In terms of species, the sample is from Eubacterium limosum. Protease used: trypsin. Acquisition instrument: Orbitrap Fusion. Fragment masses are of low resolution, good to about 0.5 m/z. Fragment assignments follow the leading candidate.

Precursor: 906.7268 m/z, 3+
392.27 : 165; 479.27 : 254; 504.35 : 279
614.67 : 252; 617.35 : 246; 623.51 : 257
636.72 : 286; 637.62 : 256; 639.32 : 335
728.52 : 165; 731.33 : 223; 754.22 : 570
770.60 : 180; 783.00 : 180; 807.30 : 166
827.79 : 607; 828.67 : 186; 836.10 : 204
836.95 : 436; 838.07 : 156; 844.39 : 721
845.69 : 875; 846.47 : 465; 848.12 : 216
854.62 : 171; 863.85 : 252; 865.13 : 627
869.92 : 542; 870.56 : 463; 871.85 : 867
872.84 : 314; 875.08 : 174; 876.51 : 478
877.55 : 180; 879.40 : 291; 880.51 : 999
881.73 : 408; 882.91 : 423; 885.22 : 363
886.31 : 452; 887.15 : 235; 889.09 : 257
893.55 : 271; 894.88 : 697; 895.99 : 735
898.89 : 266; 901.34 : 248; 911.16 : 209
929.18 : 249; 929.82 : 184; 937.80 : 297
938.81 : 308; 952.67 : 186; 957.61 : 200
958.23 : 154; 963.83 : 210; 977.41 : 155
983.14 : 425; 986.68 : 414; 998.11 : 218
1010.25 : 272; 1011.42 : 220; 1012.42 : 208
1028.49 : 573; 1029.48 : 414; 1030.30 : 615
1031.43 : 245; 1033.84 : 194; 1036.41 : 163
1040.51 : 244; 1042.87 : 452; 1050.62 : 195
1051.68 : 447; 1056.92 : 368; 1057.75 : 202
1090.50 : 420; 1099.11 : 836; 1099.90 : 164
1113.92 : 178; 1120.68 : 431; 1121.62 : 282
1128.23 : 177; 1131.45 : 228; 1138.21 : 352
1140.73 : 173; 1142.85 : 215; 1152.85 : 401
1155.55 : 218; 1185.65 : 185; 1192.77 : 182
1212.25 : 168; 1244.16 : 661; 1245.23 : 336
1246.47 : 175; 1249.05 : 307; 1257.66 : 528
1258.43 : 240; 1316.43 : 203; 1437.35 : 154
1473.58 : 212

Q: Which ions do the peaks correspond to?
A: 392.27 [y3 +C[+57.0215]GR], 479.27 [y4 +S], 639.32 [y5 +C[+57.0215]], 754.22 [y6 +D], 901.34 [y7 +F], 1030.30 [y8 +E], 1131.45 [y9 +T], 1316.43 [y11 +AN], 845.69 [y14(2+) +NEM], 937.80 [y16(2+) +AI], 1051.68 [y18(2+) +NL], 504.35 [b4], 617.35 [b5 +L], 731.33 [b6 +N], 844.39 [b7 +L], 1028.49 [b9 +AI], 1473.58 [b13], 983.14 [b17(2+)], 1040.51 [b18(2+) +D], 1120.68 [b19(2+) +C[+57.0215]], 1244.16 [b21(2+) +SC[+57.0215]], 728.52 [b13-H2O(2+)], 836.10 [b15-H2O(2+)], 1029.48 [b9 iso1], 1031.43 [y8 iso1]

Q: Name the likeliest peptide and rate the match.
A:
  M[+15.9949]NEILNLAINEMANTEFDC[+57.0215]SC[+57.0215]GR (very high)

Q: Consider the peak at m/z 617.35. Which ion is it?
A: m/z: 617.35 | Ion: b5 | Description: the first 5 residues (MNEIL), charge 1+

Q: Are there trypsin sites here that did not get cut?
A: No site was missed.

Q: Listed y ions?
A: y3, y4, y5, y6, y7, y8, y9, y11, y14, y16 and y18.

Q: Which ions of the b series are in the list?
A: b4, b5, b6, b7, b9, b13, b17, b18, b19 and b21.